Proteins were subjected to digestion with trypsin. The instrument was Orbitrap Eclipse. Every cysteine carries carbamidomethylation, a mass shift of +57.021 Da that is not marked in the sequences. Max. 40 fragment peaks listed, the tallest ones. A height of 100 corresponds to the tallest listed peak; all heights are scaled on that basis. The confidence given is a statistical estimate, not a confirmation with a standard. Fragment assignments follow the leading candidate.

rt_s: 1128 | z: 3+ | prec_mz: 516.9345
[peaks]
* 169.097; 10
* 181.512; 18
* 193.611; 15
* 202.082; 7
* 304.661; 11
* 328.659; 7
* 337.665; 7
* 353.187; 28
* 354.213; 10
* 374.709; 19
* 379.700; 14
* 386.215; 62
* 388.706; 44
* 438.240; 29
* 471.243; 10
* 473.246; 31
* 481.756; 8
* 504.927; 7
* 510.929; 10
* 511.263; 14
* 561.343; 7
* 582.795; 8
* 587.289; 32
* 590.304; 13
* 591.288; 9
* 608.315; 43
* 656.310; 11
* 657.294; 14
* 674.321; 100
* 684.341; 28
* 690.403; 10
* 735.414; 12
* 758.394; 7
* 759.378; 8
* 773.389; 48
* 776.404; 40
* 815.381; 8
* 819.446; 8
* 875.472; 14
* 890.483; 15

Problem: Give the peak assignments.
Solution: 386.215 -> y4 | 193.611 -> y4²⁺ | 473.246 -> y5 +S | 587.289 -> y6 +N | 674.321 -> y7 +S | 337.665 -> y7²⁺ | 773.389 -> y8 +V | 471.243 -> y10²⁺ +PA | 608.315 -> b5 | 304.661 -> b5²⁺ | 353.187 -> b6²⁺ +P | 776.404 -> b7 +A | 388.706 -> b7²⁺ | 875.472 -> b8 +V | 438.240 -> b8²⁺ | 481.756 -> b9²⁺ +S | 656.310 -> y7-H2O | 657.294 -> y7-NH3 | 328.659 -> y7-H2O²⁺ | 590.304 -> b5-H2O | 591.288 -> b5-NH3 | 758.394 -> b7-H2O | 759.378 -> b7-NH3 | 379.700 -> b7-H2O²⁺ | 510.929 -> precursor-H2O³⁺ | 511.263 -> precursor-NH3³⁺ | 169.097 -> int PA | 202.082 -> int SN

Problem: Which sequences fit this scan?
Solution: QLHTQPAVSNSPGGR
Match confidence: almost certain

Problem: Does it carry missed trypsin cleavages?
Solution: None were missed.

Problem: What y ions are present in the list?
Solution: y4, y5, y6, y7, y8 and y10.

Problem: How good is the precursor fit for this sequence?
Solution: Calculation gives m/z 516.9341, hence an error of +0.8 ppm.

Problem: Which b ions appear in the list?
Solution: b5, b6, b7, b8 and b9.